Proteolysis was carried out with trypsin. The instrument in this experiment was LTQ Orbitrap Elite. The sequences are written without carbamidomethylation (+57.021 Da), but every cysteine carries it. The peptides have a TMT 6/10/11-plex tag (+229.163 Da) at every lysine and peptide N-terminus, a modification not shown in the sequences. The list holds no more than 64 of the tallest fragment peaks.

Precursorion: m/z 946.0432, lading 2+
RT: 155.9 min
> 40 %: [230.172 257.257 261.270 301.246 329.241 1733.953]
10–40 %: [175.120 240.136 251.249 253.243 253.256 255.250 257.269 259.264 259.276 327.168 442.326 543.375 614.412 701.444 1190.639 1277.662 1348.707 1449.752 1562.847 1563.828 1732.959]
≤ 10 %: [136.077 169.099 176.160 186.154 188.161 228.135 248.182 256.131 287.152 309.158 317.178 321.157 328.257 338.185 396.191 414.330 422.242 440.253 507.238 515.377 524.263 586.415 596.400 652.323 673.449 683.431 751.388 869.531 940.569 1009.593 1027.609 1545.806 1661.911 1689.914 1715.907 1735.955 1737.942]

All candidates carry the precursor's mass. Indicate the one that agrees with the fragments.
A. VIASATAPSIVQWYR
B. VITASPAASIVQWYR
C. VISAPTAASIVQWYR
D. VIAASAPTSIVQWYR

Answer: B
In terms of matched b and y ions, the counts are 11 for A, 18 for B, 12 for C and 11 for D.

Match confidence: very high, 99%
Identified fragments:
mz,ion
136.08,imm(Y)
175.12,y(1)
230.17,tag ion
240.14,PAA internal
256.13,ASP internal
301.25,a(1)
321.16,y(2)-NH3
327.17,ASPA internal
329.24,b(1)
338.19,y(2)
414.33,a(2)
440.25,PAASI internal
442.33,b(2)
507.24,y(3)-NH3
515.38,a(3)
524.26,y(3)
543.38,b(3)
586.42,a(4)
596.40,b(4)-H2O
614.41,b(4)
652.32,y(4)
673.45,a(5)
683.43,b(5)-H2O
701.44,b(5)
751.39,y(5)
869.53,b(7)
940.57,b(8)
1009.59,b(9)-H2O
1027.61,b(9)
1190.64,y(10)
1277.66,y(11)
1348.71,y(12)
1449.75,y(13)
1545.81,y(14)-NH3
1562.85,y(14)